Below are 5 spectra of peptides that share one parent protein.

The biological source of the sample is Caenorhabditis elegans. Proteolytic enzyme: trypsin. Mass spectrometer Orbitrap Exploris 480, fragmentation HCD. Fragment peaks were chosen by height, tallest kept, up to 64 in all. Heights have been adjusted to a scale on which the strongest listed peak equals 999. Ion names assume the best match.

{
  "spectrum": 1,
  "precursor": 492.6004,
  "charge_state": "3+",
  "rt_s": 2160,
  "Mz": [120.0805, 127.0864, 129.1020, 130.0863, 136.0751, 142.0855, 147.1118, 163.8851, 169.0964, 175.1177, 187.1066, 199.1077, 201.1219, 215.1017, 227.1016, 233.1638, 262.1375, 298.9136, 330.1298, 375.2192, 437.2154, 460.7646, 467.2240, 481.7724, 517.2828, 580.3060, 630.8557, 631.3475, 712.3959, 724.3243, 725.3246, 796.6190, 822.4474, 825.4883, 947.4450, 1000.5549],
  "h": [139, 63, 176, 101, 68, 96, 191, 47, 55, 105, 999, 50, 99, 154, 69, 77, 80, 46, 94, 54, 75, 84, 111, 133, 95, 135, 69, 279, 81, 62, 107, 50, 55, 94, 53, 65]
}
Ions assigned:
129.1020,y1-H2O
130.0863,y1-NH3
147.1118,y1
187.1066,a2
201.1219,internal TV
215.1017,b2
262.1375,y2
330.1298,b3
375.2192,y3
437.2154,internal DLAH
481.7724,y8++
517.2828,y9++
631.3475,y11++
712.3959,y6
825.4883,y7
Candidates, best first:
* DVDLAHIHTVIN[Deamidated]K (near certain, 99%)

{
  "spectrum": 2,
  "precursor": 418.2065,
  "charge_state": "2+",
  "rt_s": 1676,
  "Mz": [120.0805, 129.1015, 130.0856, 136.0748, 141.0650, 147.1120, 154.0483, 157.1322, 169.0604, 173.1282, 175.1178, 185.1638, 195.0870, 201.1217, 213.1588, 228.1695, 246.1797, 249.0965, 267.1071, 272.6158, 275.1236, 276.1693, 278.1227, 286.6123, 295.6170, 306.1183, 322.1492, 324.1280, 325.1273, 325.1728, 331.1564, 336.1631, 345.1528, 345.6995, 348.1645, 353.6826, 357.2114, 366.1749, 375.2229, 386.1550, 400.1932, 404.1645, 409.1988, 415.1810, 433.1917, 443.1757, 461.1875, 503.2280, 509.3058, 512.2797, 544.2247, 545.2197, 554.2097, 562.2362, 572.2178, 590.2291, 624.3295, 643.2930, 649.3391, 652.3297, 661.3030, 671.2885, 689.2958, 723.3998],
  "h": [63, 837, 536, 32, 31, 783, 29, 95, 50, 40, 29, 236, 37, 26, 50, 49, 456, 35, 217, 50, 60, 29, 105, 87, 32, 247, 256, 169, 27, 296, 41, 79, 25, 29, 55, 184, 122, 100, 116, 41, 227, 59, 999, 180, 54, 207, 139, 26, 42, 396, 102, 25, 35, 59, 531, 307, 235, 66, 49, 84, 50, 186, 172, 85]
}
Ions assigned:
129.1015,y1-H2O
130.0856,y1-NH3
147.1120,y1
169.0604,b2-H2O
195.0870,internal GH
228.1695,y2-H2O
246.1797,y2
249.0965,internal HE-H2O
267.1071,internal HE
275.1236,internal HH
286.6123,b5-H2O++
295.6170,b5++
306.1183,b3-H2O
324.1280,b3
325.1728,y5++
345.1528,b6++
348.1645,internal HEV-H2O
353.6826,y6++
357.2114,y3-H2O
366.1749,internal HEV
375.2229,y3
386.1550,internal HHE-H2O
404.1645,internal HHE
409.1988,prec-H2O++
433.1917,a4
443.1757,b4-H2O
461.1875,b4
512.2797,y4
562.2362,a5
572.2178,b5-H2O
590.2291,b5
649.3391,y5
661.3030,a6
671.2885,b6-H2O
689.2958,b6
Candidates, best first:
* EGHHEVK (near certain, 99%)

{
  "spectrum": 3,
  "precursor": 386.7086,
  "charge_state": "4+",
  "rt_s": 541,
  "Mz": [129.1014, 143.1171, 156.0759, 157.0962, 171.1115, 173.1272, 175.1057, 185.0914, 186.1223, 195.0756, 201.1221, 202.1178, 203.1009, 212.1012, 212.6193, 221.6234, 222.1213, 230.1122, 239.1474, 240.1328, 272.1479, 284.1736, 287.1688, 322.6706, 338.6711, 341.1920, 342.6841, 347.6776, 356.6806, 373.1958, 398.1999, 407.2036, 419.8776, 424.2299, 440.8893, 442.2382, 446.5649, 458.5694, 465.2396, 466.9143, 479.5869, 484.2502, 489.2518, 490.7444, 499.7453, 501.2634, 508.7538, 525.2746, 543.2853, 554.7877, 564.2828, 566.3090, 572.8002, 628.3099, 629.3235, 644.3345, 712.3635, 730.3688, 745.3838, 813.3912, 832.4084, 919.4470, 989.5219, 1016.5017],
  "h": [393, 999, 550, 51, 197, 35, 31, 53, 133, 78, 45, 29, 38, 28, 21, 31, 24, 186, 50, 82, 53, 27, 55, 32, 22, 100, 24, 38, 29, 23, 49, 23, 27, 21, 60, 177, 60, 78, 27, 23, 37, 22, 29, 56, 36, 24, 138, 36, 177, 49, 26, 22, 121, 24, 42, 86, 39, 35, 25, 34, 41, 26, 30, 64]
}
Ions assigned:
143.1171,a2
156.0759,y1
157.0962,internal PS-CO
171.1115,b2
173.1272,internal VT-CO
175.1057,internal TT-CO
185.0914,internal PS
186.1223,internal GK
201.1221,internal VT
202.1178,internal TQ-CO
203.1009,internal TT
212.1012,internal TQ-H2O
212.6193,y4-H2O++
221.6234,y4++
230.1122,internal TQ
272.1479,y5++
284.1736,y2
287.1688,internal TGK
322.6706,y6++
341.1920,y3
373.1958,y7++
424.2299,y4-H2O
442.2382,y4
458.5694,y13+++
499.7453,y10-H2O++
501.2634,b10++
508.7538,y10++
525.2746,y5-H2O
543.2853,y5
564.2828,y11-NH3++
572.8002,y11++
628.3099,y12-NH3++
644.3345,y6
745.3838,y7
832.4084,y8
919.4470,y9
1016.5017,y10
Candidates, best first:
* AVTQKPSSTTTTGKH (near certain, 99%)

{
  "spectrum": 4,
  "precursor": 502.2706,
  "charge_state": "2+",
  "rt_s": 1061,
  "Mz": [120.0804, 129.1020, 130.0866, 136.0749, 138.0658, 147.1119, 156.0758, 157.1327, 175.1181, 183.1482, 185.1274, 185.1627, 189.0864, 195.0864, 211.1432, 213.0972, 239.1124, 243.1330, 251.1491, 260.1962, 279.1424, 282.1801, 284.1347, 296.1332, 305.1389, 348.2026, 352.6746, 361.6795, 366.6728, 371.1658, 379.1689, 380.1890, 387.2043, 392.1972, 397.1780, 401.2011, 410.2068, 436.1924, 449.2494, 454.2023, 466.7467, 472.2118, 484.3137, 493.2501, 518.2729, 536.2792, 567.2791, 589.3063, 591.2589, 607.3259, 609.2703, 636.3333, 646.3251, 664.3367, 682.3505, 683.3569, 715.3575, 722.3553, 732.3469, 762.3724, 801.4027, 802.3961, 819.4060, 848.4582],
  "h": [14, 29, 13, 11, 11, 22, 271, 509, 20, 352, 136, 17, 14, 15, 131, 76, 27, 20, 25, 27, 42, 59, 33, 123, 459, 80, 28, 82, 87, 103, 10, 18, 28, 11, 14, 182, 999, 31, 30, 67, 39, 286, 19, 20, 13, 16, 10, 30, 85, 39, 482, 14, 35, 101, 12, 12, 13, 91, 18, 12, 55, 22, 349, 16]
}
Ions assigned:
138.0658,y1-H2O
156.0758,y1
157.1327,a2
183.1482,internal LP-CO
185.1274,b2
189.0864,internal TS
195.0864,y2-H2O
211.1432,internal LP
213.0972,y2
239.1124,internal HT
251.1491,internal IH
282.1801,b3
284.1347,y3
296.1332,y6-H2O++
305.1389,y6++
348.2026,internal PIH
352.6746,y7-H2O++
361.6795,y7++
371.1658,y4
397.1780,internal HTSA
401.2011,y8-H2O++
410.2068,y8++
449.2494,internal PIHT
454.2023,y5-H2O
466.7467,y9++
472.2118,y5
536.2792,internal PIHTS
591.2589,y6-H2O
609.2703,y6
722.3553,y7
801.4027,y8-H2O
819.4060,y8
848.4582,b9
Candidates, best first:
* ALPIHTSAGH (near certain, 99%)

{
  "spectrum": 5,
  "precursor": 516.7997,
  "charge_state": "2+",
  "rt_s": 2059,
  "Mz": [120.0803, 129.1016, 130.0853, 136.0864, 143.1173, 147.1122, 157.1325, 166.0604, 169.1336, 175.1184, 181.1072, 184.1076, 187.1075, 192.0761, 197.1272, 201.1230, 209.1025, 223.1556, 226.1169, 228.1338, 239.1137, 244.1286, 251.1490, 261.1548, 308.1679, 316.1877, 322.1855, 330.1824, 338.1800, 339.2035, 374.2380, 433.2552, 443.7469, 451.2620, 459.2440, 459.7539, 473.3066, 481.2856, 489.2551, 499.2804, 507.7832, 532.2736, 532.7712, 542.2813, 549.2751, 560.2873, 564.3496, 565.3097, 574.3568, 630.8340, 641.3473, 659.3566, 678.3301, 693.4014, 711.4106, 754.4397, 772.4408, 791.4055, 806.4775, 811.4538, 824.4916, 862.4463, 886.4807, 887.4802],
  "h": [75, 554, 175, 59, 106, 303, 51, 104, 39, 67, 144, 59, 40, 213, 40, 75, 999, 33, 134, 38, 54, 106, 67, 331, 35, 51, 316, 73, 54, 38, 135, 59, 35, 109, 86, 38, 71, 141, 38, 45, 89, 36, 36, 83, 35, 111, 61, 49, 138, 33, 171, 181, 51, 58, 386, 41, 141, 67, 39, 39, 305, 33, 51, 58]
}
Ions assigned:
129.1016,y1-H2O
130.0853,y1-NH3
147.1122,y1
181.1072,a2
201.1230,internal TV
209.1025,b2
223.1556,internal HI-CO
228.1338,internal IN
239.1137,internal HT
244.1286,y2-NH3
251.1490,internal HI
261.1548,y2
322.1855,b3
330.1824,b6++
338.1800,internal HTV
374.2380,y3
443.7469,b8++
451.2620,internal IHTV
459.2440,b4
473.3066,y4
481.2856,y8++
489.2551,internal HIHT
542.2813,b5-H2O
560.2873,b5
574.3568,y5
641.3473,b6-H2O
659.3566,b6
693.4014,y6-H2O
711.4106,y6
754.4397,b7-H2O
772.4408,b7
806.4775,y7-H2O
824.4916,y7
886.4807,b8
Candidates, best first:
* AHIHTVINK (near certain, 99%)

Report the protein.
Stress-induced protein 1 (sip-1, Q20363).

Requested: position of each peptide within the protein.
EGHHEVK (79-85), DVDLAHIHTVINK (104-116), AHIHTVINK (108-116), ALPIHTSAGH (135-144), AVTQKPSSTTTTGKH (145-159).

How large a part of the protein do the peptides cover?
In residues: 45 of 159, or 28%.